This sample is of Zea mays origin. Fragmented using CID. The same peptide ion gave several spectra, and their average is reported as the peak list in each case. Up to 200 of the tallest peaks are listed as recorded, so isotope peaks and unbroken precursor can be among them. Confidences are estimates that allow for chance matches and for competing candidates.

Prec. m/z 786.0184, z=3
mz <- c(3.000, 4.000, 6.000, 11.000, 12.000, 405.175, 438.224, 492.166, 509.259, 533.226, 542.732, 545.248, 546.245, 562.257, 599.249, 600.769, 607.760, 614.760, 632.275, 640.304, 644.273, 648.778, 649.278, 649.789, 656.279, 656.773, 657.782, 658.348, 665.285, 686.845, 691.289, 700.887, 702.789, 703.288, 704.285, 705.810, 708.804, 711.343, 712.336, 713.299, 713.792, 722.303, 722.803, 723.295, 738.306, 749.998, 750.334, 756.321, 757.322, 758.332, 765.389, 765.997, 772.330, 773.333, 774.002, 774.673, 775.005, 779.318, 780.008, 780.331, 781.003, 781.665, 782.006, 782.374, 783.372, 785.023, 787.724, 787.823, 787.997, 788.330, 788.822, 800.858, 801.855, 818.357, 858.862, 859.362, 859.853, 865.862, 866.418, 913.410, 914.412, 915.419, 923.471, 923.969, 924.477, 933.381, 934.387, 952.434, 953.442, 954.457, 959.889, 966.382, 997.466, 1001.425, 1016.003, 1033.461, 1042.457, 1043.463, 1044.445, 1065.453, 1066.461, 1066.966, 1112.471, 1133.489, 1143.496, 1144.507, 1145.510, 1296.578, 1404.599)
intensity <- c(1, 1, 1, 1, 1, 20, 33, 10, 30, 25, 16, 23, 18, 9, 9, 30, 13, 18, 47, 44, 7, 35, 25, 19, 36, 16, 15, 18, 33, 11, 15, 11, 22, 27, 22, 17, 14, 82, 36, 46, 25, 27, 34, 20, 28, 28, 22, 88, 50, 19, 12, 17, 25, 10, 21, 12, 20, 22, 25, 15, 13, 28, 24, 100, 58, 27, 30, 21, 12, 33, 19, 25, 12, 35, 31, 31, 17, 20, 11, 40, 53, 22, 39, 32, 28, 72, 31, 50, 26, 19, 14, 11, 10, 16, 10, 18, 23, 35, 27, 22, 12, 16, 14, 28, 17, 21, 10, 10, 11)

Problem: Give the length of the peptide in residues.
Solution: Number of residues: 22.

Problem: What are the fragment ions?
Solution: y_8+ at 782.374; b_7+ at 756.321; y_7+ at 711.343; y_8+ M+1 at 783.372; b_7+ M+1 at 757.322; b_9+ at 952.434; b_13-H2O++ at 713.299; y_6+ at 640.304; y_9+ at 913.410; y_7+ M+1 at 712.336; b_12-H2O++ at 648.778; b_13++ M+1 at 722.803; b_14++ M+1 at 788.330; y_4+ at 438.224; b_16++ at 858.862; b_16++ M+1 at 859.362; y_5+ at 509.259; b_7-H2O+ at 738.306; y_13++ M+1 at 703.288; b_13++ at 722.303; b_9+ M+1 at 953.442; b_13-H2O++ M+1 at 713.792; b_12-H2O++ M+1 at 649.278; y_15++ at 800.858; prec-H2O+++ at 780.008; y_10+ at 1042.457; y_13++ at 702.789; b_14++ at 787.823; y_11+ M+1 at 1144.507; b_13++ M+2 at 723.295; b_12-H2O++ M+2 at 649.789; b_9+ M+2 at 954.457; b_7+ M+2 at 758.332; b_14++ M+2 at 788.822; y_11+ at 1143.496; b_16++ M+2 at 859.853; prec-NH3+++ at 780.331; b_18++ at 959.889; b_10+ at 1112.471; y_13+ at 1404.599; int. C(+57.02)TTE at 492.166; b_12-H2O+ at 1296.578; y_11+ M+2 at 1145.510

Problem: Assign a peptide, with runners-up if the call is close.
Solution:
1. SHPADFTPVC(+57.02)TTEMAAMAGYAK 99%

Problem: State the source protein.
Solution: 1-Cys peroxiredoxin PER1 (PER1, A2SZW8), residues 37 to 58.

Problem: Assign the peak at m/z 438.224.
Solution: Peak m/z 438.224 -> y_4+: the last 4 residues (GYAK), charge 1+.

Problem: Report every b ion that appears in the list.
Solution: b7, b9, b10, b13, b14, b16 and b18.

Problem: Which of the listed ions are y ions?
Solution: y4, y5, y6, y7, y8, y9, y10, y11, y13 and y15.